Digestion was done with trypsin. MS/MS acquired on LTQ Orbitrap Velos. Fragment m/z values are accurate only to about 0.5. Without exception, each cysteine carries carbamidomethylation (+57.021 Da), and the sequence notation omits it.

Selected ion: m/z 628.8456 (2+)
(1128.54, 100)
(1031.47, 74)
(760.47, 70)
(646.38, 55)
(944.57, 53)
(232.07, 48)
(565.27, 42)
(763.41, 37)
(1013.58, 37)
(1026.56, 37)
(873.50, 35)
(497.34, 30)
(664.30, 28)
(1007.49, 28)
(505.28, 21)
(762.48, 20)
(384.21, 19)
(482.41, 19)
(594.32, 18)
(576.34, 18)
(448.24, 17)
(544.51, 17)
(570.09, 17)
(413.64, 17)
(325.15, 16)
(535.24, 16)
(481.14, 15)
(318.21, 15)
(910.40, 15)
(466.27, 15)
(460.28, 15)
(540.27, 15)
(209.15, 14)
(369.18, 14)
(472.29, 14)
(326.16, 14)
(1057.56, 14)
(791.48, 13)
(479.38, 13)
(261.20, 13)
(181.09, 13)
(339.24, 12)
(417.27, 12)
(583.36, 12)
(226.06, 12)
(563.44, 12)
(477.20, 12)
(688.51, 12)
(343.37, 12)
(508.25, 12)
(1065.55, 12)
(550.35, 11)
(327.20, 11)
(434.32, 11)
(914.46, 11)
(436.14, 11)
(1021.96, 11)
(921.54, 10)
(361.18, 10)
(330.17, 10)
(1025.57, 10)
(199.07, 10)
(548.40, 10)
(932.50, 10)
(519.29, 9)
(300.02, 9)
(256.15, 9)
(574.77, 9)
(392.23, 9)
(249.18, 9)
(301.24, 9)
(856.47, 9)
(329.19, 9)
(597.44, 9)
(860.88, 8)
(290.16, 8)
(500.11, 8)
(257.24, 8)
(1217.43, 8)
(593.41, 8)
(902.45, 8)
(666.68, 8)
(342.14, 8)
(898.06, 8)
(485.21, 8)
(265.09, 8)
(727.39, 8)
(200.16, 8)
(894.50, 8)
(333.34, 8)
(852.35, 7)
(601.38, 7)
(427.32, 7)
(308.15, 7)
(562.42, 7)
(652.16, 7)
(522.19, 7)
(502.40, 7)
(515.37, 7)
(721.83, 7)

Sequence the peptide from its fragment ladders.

A precursor at m/z 628.8456 with charge 2+ means a neutral mass of 1255.677 Da.

y series, C-terminal end first, starting from the mass of water plus a proton (19.018):
y2 232.07: +213.05 = possibly G + R, or N + V (order not shown)
y3 361.18: +129.11 = E
y4 460.28: +99.10 = V
y5 646.38: +186.10 = W
y6 760.47: +114.09 = N
y7 873.50: +113.03 = L/I
y8 944.57: +71.07 = A
y9 1031.47: +86.90 = S
y10 1128.54: +97.07 = P
Delta mass, final y ion to intact peptide (MH+): 128.14 = K/Q

b series, read from the N-terminus, starting from a proton (1.007):
b2 226.06: +225.05 = possibly K/Q + P (order not shown)
b4 384.21: +158.15 = possibly A + S, or G + T (order not shown)
b5 497.34: +113.13 = L/I
b 1025.57: +528.23 = a stretch that the mass alone does not identify
From the last b ion to the whole peptide (MH+, less water): 213.10 = possibly G + R, or N + V (order not shown)

These singly charged ions give only part of the sequence: (K/Q)PSALNWVE<213.05>. I and L are not distinguished.

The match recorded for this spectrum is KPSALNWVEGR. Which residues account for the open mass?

Gap 213.05 -> GR (213.123)
Calculated mass 1255.667 Da; observed 1255.677 Da.

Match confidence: 0.99
Identified fragments: 209.15 b2-17 | 226.06 b2 | 232.07 y2 | 361.18 y3 | 384.21 b4 | 460.28 y4 | 479.38 b5-18 | 497.34 b5 | 565.27 y10^2+ | 593.41 b6-18 | 594.32 b6-17 | 646.38 y5 | 760.47 y6 | 856.47 y7-17 | 873.50 y7 | 944.57 y8 | 1007.49 b9-18 | 1025.57 b9 | 1031.47 y9 | 1065.55 b10-17 | 1128.54 y10